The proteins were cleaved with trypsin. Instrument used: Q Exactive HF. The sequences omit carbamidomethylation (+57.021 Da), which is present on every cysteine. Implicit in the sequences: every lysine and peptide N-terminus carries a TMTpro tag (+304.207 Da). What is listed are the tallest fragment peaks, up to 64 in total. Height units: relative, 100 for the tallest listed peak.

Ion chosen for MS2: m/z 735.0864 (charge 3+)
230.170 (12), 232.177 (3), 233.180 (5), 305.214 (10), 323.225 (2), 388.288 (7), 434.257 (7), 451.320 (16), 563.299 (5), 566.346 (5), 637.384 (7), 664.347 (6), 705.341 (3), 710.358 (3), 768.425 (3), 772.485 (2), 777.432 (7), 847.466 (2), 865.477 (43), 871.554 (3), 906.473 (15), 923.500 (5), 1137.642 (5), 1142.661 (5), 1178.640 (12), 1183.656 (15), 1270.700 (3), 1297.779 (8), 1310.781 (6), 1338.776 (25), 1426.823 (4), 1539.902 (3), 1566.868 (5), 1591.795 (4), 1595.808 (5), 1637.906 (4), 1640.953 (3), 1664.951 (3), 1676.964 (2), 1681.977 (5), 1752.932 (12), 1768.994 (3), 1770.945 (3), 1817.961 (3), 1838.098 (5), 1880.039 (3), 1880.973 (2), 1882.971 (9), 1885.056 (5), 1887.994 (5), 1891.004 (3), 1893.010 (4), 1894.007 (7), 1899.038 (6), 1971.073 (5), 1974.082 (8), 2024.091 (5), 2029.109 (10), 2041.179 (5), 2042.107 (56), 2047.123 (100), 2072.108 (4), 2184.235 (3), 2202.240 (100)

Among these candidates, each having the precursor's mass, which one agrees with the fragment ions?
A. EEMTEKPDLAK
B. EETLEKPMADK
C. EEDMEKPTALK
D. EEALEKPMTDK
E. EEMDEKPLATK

EETLEKPMADK (B).

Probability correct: 99%
Ions assigned:
451.320 y(1)
566.346 y(2)
637.384 y(3)
768.425 y(4)
865.477 y(5)
1297.779 y(6)
1426.823 y(7)
1539.902 y(8)
1640.953 y(9)
434.257 b(1)
563.299 b(2)
664.347 b(3)
777.432 b(4)
906.473 b(5)
1338.776 b(6)
1566.868 b(8)
1637.906 b(9)
1752.932 b(10)
847.466 y(5)-H2O
1310.781 a(6)
772.485 internal LEKP
305.214 tag ion